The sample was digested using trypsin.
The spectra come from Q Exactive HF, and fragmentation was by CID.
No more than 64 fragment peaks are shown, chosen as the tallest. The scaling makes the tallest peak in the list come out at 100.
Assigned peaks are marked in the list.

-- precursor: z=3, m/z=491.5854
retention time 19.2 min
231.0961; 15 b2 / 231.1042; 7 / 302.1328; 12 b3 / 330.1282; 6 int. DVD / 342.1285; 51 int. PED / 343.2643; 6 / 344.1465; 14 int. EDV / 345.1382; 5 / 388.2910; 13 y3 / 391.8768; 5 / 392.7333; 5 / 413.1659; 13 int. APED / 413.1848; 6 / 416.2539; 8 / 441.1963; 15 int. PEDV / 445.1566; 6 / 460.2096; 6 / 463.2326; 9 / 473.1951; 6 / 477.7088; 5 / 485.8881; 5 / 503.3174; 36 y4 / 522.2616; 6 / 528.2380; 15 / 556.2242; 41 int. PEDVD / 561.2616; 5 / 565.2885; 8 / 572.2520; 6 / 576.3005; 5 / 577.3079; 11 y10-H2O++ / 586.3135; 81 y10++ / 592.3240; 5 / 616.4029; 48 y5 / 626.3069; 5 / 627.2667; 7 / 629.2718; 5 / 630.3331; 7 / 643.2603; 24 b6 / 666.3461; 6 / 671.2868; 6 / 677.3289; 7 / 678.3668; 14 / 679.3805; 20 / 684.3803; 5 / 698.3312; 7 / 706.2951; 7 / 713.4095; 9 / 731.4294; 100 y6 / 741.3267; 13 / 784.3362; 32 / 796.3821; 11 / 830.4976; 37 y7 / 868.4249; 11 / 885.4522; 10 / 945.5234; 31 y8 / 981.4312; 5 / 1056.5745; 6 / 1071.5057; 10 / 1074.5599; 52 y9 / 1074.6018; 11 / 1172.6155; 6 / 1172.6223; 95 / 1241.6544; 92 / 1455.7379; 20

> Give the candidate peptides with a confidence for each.
TEAPEDVDLDLKK (confidence 0.99)

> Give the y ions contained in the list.
y3, y4, y5, y6, y7, y8, y9 and y10.

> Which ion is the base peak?
m/z: 731.4294 | Ion: y6 | Description: the last 6 residues (DLDLKK), charge 1+

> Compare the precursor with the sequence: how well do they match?
The calculated m/z equals 491.5875; accordingly, the error equals -4.2 ppm.